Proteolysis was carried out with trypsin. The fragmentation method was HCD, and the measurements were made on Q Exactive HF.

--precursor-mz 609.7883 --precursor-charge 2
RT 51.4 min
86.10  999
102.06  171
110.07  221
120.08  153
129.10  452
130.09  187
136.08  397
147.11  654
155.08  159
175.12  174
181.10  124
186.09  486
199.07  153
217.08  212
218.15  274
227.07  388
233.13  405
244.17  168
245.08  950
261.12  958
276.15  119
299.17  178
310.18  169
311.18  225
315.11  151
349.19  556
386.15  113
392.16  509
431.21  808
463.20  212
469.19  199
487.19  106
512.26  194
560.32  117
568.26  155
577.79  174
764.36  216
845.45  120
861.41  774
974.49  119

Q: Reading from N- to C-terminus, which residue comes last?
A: Lysine (K)

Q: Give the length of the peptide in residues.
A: Number of residues: 11.

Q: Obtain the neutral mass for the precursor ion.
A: Applying (m/z − 1.00728) × 2 yields 1217.562 Da.

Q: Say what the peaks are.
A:
m/z 147.11: y1 +K
m/z 276.15: y2 +E
m/z 764.36: y7
m/z 861.41: y8 +P
m/z 431.21: y8²⁺
m/z 974.49: y9 +I
m/z 245.08: b2 +ED
m/z 129.10: y1-H2O
m/z 130.09: y1-NH3
m/z 227.07: b2-H2O
m/z 102.06: a1
m/z 217.08: a2
m/z 155.08: PG internal
m/z 315.11: PGC[Carbamidomethyl] internal
m/z 386.15: PGC[Carbamidomethyl]A internal
m/z 487.19: PGC[Carbamidomethyl]AT internal
m/z 86.10: imm. L/I

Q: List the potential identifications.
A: EDIPGC[Carbamidomethyl]ATVEK
Posterior probability: 99%
Other possibilities: none close

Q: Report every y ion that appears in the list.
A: y1, y2, y7, y8 and y9.

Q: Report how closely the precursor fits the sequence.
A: The calculated m/z equals 609.7872; accordingly, the error equals +1.8 ppm.